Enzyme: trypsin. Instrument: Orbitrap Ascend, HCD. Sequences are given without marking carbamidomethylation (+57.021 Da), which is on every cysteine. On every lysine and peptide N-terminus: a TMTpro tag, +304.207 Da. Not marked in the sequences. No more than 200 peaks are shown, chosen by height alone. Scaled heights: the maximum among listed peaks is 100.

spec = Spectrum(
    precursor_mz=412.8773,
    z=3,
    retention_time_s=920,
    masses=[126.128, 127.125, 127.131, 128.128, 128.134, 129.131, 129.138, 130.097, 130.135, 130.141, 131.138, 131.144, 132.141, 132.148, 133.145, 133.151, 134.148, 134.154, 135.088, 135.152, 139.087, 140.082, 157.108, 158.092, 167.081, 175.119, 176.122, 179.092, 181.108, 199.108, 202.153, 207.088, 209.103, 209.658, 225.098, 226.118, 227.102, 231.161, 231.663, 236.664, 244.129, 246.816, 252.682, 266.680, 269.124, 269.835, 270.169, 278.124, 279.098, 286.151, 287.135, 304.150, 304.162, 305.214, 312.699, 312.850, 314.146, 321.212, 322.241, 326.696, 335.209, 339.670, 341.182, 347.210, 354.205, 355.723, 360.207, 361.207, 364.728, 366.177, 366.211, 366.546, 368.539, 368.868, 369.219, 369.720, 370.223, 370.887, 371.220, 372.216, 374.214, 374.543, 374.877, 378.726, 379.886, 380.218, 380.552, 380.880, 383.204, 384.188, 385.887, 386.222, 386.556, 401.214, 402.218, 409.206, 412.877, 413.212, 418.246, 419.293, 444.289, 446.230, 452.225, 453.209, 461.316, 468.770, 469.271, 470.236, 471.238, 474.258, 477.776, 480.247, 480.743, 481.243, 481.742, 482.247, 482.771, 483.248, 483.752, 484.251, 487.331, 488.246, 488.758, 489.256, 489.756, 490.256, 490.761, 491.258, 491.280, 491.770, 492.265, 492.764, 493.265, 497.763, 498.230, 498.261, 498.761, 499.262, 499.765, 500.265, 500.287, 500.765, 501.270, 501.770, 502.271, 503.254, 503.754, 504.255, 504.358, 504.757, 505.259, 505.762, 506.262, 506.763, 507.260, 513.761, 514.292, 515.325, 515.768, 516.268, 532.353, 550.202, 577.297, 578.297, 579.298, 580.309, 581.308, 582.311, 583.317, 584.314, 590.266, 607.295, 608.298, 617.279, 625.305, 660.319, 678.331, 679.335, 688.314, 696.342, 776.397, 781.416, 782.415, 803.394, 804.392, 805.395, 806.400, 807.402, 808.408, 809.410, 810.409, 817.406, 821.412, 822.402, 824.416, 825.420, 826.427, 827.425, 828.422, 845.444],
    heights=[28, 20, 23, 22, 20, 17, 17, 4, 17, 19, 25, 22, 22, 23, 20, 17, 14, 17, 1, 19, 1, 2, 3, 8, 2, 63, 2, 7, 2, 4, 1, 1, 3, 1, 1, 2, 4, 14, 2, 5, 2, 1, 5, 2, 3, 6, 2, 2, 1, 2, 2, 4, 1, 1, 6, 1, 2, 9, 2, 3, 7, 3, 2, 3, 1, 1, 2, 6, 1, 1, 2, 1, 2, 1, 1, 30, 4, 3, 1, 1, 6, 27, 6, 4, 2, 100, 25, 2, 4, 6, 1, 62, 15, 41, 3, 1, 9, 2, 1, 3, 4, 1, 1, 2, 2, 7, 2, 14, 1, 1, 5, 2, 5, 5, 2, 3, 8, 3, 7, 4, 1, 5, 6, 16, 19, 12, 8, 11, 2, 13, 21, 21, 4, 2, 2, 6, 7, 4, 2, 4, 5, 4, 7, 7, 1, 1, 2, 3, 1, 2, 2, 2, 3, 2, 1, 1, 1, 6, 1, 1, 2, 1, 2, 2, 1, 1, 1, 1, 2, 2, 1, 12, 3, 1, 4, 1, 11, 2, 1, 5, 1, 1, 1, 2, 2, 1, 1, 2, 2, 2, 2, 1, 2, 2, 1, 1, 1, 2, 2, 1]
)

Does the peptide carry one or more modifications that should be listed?
Yes, namely phosphorylation on S4.

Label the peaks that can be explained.
reporter ion (126.13), reporter ion (127.13), reporter ion (127.13), reporter ion (128.13), reporter ion (128.13), reporter ion (129.13), reporter ion (129.14), reporter ion (130.14), reporter ion (130.14), reporter ion (131.14), reporter ion (131.14), reporter ion (132.14), reporter ion (132.15), reporter ion (133.15), reporter ion (133.15), reporter ion (134.15), reporter ion (134.15), reporter ion (135.15), y(1)-H2O (157.11), y(1)-NH3 (158.09), y(1) (175.12), y(1) iso1 (176.12), internal AH-CO (181.11), internal PE-CO (199.11), internal AH (209.10), internal PE (227.10), b(1)++ (231.16), b(1)++ iso1 (231.66), b(2)++ (266.68), y(2)-H2O (286.15), y(2)-NH3 (287.14), y(5)-H3PO4++ (304.15), y(2) (304.16), cleaved tag (305.21), b(3)-NH3++ (326.70), b(3)++ (335.21), y(6)-H3PO4++ (339.67), b(4)-H3PO4++ (369.72), b(4)-H3PO4++ iso1 (370.22), precursor-H3PO4+++ (380.22), precursor-H3PO4+++ iso1 (380.55), y(3)-H2O (383.20), y(3)-NH3 (384.19), y(3) (401.21), y(3) iso1 (402.22), precursor+++ (412.88), precursor+++ iso1 (413.21), b(5)-H3PO4++ (418.25), b(1) (461.32), y(4)-H3PO4 (470.24), y(4)-H3PO4 iso1 (471.24), b(6)-H3PO4++ (482.77), a(2) (504.36), b(2)-NH3 (515.33), b(2) (532.35), y(4)-H2O (550.20), y(5)-H3PO4 (607.30), y(5)-H3PO4 iso1 (608.30), y(6)-H3PO4 (678.33), y(6)-H3PO4 iso1 (679.34)

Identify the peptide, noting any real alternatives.
RAHS(+79.97)PER
How sure: 99%

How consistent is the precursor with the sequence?
Referenced to the computed m/z of 412.8772, the error is +0.3 ppm.

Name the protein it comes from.
Splicing factor, suppressor of white-apricot homolog (SFSWAP, Q12872), residues 812 to 818.

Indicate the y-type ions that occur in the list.
y1, y2 and y3.